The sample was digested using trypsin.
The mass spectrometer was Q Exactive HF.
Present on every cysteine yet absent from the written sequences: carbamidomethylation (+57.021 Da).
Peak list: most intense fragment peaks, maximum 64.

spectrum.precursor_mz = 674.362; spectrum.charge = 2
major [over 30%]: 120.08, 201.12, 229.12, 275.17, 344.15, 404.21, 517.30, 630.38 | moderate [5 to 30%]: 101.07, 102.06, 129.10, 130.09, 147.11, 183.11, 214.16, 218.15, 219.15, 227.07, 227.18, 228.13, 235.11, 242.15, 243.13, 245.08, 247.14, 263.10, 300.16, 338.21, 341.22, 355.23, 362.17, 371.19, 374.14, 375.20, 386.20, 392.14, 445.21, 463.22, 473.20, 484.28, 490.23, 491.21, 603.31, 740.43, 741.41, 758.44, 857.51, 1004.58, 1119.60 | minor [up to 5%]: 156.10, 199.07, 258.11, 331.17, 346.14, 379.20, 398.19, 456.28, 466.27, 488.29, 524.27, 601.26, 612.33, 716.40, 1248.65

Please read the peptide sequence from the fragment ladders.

The precursor m/z of 674.362 at charge 2+ translates to a neutral mass of 1346.709 Da.

y ions read from the C-terminal end; the starting point is water plus a proton (19.018):
y1 147.11: +128.09 = K
y2 218.15: +71.04 = A
y3 275.17: +57.02 = G
y4 404.21: +129.04 = E
y5 517.30: +113.09 = L/I
y6 630.38: +113.08 = L/I
y7 758.44: +128.06 = Q
y8 857.51: +99.07 = V
y9 1004.58: +147.07 = F
y10 1119.60: +115.02 = D
y11 1248.65: +129.05 = E
Whole peptide (MH+) minus the last y ion: 99.07 = V

b series (read from the N-terminus; start 1.007, a proton):
b2 229.12: +228.11 = a gap (could be D + L/I, or E + V, or M + P, in either order)
b3 344.15: +115.03 = D
b4 491.21: +147.06 = F

Peptide match VEDFVQLLEGAK; calc. mass 1346.708 Da. These steps cannot tell L from I.

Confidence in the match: almost certain, 99%
Peak identities:
a_2 201.12
b_3 344.15
b_2 229.12
y_3 275.17
y_4 404.21
y_5 517.30
Imm-F 120.08
y_6 630.38
y_7 758.44
int(DF-CO) 235.11
int(DF) 263.10
y_7-NH3 741.41
y_8 857.51
int(ED) 245.08
int(VQ) 228.13
Imm-E 102.06
y_1 147.11
int(DFV) 362.17
y_4-H2O 386.20
y_1-H2O 129.10
y_10 1119.60
a_4 463.22
int(DFVQ) 490.23
int(EDF) 392.14
int(VQL) 341.22
int(QL) 242.15
int(FVQ) 375.20
y_1-NH3 130.09
y_7-H2O 740.43
int(FV-CO) 219.15
y_9 1004.58
int(LEG) 300.16
int(QLL) 355.23
int(ED-H2O) 227.07
int(QL-CO) 214.16
y_2 218.15
int(LE) 243.13
b_4 491.21
int(FV) 247.14
int(QLLE) 484.28
int(LEGA) 371.19
b_4-H2O 473.20
int(EDF-H2O) 374.14
Imm-Q 101.07
int(LL) 227.18
int(FVQL) 488.29
y_11 1248.65
int(EGA) 258.11